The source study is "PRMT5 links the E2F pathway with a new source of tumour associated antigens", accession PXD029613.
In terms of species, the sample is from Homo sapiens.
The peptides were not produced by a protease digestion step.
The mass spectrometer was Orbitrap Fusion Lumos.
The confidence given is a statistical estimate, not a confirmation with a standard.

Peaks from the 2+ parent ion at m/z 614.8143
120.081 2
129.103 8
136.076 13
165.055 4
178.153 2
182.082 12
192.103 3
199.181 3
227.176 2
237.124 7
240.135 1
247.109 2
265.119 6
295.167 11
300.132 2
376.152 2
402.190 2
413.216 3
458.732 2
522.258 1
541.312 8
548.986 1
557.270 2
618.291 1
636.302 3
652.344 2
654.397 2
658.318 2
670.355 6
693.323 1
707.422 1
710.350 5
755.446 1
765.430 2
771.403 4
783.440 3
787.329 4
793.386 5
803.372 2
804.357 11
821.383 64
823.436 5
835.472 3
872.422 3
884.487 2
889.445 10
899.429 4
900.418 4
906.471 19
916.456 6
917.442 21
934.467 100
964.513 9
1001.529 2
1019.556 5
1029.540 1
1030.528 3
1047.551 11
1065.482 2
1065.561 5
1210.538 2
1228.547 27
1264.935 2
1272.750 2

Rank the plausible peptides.
YTEKNGQLIY
Confidence: very strong

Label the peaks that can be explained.
mz,ion
182.082,y1
295.167,y2
835.472,y7
964.513,y8
1065.561,y9
265.119,b2
522.258,b4
636.302,b5
693.323,b6
821.383,b7
934.467,b8
1047.551,b9
247.109,b2-H2O
376.152,b3-H2O
618.291,b5-H2O
803.372,b7-H2O
804.357,b7-NH3
402.190,b7-H2O 2+
916.456,b8-H2O
917.442,b8-NH3
458.732,b8-H2O 2+
1029.540,b9-H2O
1030.528,b9-NH3
237.124,a2
793.386,a7
906.471,a8
1019.556,a9
199.181,internal-LI-CO
227.176,internal-LI
300.132,internal-NGQ
413.216,internal-NGQL
136.076,imm(Y)

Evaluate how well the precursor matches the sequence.
The calculated m/z comes out at 614.8141, for an error of +0.4 ppm.